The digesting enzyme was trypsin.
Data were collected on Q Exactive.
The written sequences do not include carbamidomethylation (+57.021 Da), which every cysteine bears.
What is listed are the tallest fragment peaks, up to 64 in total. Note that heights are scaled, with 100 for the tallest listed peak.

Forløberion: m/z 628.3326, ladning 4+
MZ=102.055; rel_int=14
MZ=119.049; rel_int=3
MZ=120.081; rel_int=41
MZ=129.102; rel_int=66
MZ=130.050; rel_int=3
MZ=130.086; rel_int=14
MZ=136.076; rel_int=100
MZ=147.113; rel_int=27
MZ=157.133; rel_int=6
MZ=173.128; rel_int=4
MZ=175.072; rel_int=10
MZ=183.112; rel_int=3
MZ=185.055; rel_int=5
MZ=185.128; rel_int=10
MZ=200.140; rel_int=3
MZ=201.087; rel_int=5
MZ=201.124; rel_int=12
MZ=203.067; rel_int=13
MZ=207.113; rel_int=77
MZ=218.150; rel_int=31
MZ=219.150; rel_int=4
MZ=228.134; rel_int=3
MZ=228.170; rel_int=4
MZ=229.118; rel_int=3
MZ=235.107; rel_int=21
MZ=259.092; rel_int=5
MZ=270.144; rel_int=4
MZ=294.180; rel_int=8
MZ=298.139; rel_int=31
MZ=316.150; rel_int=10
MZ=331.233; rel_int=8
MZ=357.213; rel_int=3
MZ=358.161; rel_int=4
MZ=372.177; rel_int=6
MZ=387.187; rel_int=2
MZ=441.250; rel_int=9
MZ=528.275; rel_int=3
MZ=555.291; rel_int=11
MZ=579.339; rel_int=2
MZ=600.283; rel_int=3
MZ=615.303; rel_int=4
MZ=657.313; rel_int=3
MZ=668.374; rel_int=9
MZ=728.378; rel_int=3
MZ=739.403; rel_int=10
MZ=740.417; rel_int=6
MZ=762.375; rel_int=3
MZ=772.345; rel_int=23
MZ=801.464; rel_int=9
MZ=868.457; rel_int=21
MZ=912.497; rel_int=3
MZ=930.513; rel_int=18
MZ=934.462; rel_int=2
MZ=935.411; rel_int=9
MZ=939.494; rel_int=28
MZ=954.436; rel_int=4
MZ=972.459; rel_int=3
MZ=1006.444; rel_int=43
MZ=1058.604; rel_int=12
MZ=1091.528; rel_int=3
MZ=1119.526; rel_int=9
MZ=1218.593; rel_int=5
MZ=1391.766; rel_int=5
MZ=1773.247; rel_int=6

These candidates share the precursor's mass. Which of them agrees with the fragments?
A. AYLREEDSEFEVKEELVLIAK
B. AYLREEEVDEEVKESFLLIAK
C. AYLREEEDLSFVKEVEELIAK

It's C: AYLREEEDLSFVKEVEELIAK.

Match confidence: confident, 99%
Fragment ions: 147.113 -> y1; 218.150 -> y2; 331.233 -> y3; 801.464 -> y7; 930.513 -> y8; 1058.604 -> y9; 579.339 -> y10++; 1391.766 -> y12; 939.494 -> y16++; 235.107 -> b2; 762.375 -> b6; 1006.444 -> b8; 1119.526 -> b9; 129.102 -> y1-H2O; 130.086 -> y1-NH3; 200.140 -> y2-H2O; 201.124 -> y2-NH3; 912.497 -> y8-H2O; 207.113 -> a2; 1091.528 -> a9; 157.133 -> internal IA-CO; 185.128 -> internal IA; 228.170 -> internal VK; 229.118 -> internal DL; 259.092 -> internal EE; 357.213 -> internal VKE; 358.161 -> internal EDL; 372.177 -> internal EEL; 528.275 -> internal LREE; 102.055 -> Imm-E; 120.081 -> Imm-F; 136.076 -> Imm-Y
Another precursor seems to contribute: DSLAEALNFFK (2+, m/z 627.82): 203.067 -> b2; 294.180 -> y2; 316.150 -> b3; 387.187 -> b4; 441.250 -> y3; 555.291 -> y4; 668.374 -> y5; 868.457 -> y7